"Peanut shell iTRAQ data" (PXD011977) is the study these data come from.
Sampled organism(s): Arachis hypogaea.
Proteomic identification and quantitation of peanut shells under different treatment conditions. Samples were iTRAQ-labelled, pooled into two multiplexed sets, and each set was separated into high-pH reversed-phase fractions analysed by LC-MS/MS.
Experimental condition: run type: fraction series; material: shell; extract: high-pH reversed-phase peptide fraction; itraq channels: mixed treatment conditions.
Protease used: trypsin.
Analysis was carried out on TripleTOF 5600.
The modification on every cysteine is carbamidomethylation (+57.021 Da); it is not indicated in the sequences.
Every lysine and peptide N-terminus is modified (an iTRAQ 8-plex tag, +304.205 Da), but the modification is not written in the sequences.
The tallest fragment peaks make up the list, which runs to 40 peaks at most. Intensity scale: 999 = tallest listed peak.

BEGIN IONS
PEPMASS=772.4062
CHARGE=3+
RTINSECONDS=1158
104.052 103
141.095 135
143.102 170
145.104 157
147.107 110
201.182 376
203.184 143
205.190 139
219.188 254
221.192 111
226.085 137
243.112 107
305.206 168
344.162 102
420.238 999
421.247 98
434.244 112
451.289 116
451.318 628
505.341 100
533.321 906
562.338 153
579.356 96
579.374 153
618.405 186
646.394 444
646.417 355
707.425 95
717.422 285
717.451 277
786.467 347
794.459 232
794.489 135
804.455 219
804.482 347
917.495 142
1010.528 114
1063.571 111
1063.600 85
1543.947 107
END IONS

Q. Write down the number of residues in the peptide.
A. It contains 15 residues.

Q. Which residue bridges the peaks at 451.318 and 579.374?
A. A gap of 128.056 fits glutamine (Q), residue mass 128.059.

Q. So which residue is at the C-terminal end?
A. Residue: lysine (K).

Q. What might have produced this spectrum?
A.
* DLLASMQNQSESQQK: 0.99

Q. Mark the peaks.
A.
| m/z | ion |
|---|---|
| 451.318 | y1 |
| 579.374 | y2 |
| 707.425 | y3 |
| 794.459 | y4 |
| 1010.528 | y6 |
| 420.238 | b1 |
| 533.321 | b2 |
| 646.417 | b3 |
| 717.451 | b4 |
| 804.482 | b5 |
| 1063.571 | b7 |
| 786.467 | b5-H2O |
| 917.495 | b6-H2O |
| 618.405 | a3 |
| 104.052 | imm(M) |